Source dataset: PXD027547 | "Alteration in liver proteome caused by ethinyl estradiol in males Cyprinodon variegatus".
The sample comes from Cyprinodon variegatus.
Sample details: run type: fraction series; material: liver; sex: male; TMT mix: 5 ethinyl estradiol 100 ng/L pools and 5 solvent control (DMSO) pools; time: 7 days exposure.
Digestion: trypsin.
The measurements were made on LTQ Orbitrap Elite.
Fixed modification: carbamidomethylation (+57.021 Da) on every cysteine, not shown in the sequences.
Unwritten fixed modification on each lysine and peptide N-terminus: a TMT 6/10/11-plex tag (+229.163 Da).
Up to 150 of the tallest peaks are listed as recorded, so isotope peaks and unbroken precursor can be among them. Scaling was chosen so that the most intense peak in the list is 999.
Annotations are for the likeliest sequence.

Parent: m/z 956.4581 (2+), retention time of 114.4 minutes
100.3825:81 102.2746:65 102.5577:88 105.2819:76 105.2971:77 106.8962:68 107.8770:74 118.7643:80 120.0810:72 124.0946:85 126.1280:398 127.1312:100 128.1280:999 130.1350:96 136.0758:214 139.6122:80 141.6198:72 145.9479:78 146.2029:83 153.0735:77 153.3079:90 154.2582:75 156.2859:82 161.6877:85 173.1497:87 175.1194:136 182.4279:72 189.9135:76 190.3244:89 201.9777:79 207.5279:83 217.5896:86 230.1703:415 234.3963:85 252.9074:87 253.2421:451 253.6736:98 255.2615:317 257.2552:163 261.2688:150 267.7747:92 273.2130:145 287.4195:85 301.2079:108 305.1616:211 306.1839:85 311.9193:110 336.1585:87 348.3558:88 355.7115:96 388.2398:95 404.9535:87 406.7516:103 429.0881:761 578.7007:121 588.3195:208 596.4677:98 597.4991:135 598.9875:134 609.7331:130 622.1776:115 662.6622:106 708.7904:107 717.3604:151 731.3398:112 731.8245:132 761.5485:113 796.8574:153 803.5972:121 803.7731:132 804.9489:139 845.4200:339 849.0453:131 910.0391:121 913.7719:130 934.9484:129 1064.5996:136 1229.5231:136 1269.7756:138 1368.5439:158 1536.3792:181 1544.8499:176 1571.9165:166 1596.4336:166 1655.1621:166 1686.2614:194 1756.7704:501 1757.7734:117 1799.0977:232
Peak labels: y1 175.1194; b1 301.2079; b2 388.2398; b4 588.3195; b5 717.3604; b6 845.4200; y2-NH3 305.1616; a1 273.2130; F immonium 120.0810; Y immonium 136.0758; intact tag 230.1703; reporter ion 126.1280; reporter ion 127.1312; reporter ion 128.1280; reporter ion 130.1350
Candidates, best first:
1. ASAEEQYYGYAGAFR - 0.90
Formula: C84[13C]4H123N20[15N]O27
Source protein: Serotransferrin (A0A3Q2DRA0)
Protein positions: 515-529
Protein's organism: Cyprinodon variegatus
Precursor neutral mass: 1910.902 Da